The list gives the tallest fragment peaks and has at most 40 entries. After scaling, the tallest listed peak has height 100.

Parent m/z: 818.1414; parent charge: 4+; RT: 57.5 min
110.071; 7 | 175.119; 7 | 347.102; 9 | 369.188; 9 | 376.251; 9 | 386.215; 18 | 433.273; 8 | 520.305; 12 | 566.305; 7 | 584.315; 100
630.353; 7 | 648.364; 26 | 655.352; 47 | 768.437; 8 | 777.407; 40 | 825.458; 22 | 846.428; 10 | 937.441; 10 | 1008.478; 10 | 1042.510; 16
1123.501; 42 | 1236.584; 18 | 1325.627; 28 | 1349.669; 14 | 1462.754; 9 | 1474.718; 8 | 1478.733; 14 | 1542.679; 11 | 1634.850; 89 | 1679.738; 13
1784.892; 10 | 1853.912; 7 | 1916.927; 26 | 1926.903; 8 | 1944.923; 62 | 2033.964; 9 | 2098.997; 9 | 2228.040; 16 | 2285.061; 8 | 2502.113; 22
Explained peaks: y1+ +R = 175.119, y3+ +PN = 386.215, y5+ +PT = 584.315, y6+ +A = 655.352, y7+ +L = 768.437, y8+ +G = 825.458, y10+ +GC[+57.0215] = 1042.510, y13+ +PGE = 1325.627, y15+ +GC[+57.0215] = 1542.679, y16+ +H = 1679.738, y19+ +LIQ = 2033.964, b1+ +[+304.2071]-A = 376.251, b2+ +G = 433.273, b3+ +S = 520.305, b4+ +Q = 648.364, b5+ +E = 777.407, b6+ +C[+57.0215] = 937.441, b7+ +A = 1008.478, b8+ +D = 1123.501, b9+ +I = 1236.584, b10+ +L = 1349.669, b11+ +I = 1462.754, b14+ +QHG = 1784.892, b15+ +C[+57.0215] = 1944.923, b17+ +PG = 2098.997, b18+ +E = 2228.040, b19+ +G = 2285.061, b21+ +C[+57.0215]G = 2502.113, y3-NH3+ = 369.188, y5-H2O+ = 566.305, b4-H2O+ = 630.353, b15-H2O+ = 1926.903, a15+ = 1916.927, int C[+57.0215]AD = 347.102, Imm-H = 110.071
Match: [+304.2071]-AGSQEC[+57.0215]ADILIQHGC[+57.0215]PGEGC[+57.0215]GLAPTPNR
Estimated probability: 99%
Calculated monoisotopic mass: 3268.5348 Da; Precursor error: +0.5 ppm; Intensity explained: 84%; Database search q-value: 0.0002; Observed mass: 3268.536 Da; Residues the ladder does not order: P16-G17, P24-T25, P26-N27

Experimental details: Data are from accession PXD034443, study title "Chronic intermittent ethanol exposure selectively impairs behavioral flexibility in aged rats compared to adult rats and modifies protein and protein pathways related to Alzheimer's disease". Sample source (organism): Rattus norvegicus. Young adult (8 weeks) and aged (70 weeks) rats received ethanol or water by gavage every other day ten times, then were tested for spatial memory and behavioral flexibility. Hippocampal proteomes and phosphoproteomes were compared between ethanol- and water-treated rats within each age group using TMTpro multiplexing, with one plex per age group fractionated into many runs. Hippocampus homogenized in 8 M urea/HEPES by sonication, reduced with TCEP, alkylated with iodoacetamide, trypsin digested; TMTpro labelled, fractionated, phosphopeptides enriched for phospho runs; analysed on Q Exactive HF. The protease used was trypsin. Which instrument? Q Exactive HF.